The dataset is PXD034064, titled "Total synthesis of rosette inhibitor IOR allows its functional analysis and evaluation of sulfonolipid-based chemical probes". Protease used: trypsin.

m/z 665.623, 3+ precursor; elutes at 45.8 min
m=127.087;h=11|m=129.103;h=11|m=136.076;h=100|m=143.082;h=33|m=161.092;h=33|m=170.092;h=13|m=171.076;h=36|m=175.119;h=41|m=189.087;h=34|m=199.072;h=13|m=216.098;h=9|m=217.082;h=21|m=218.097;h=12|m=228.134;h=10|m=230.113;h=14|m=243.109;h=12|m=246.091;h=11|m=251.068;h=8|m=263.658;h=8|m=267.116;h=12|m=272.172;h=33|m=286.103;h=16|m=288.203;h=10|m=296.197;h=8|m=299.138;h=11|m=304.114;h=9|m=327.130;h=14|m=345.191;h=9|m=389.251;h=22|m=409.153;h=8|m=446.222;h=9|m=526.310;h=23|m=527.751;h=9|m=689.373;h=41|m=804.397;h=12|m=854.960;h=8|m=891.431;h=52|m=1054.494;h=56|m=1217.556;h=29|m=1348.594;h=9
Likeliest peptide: STDTQNMYYSDYHTIR (confidence 99%)
PTMs: none
Calculated monoisotopic mass: 1993.8476 Da
Matched intensity: 78%
Bonds covered: 12 of 15
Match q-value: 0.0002
Organism: Salpingoeca rosetta
Fragment assignments: Y immonium (136.076); y8 (1054.494); y7 (891.431); y5 (689.373); y1 (175.119); b2-H2O (171.076); b2 (189.087); a2 (161.092); y9 (1217.556); y4 (526.310); y3 (389.251); internal-TD (217.082); b3-H2O (286.103); internal-TQ (230.113); internal-TD-H2O (199.072); y6 (804.397); internal-NM-CO (218.097); internal-QN (243.109); internal-NM (246.091); y2 (288.203); y8++ (527.751); y5++ (345.191); b3 (304.114); y7++ (446.222); y10 (1348.594); y4++ (263.658); internal-NMY (409.153)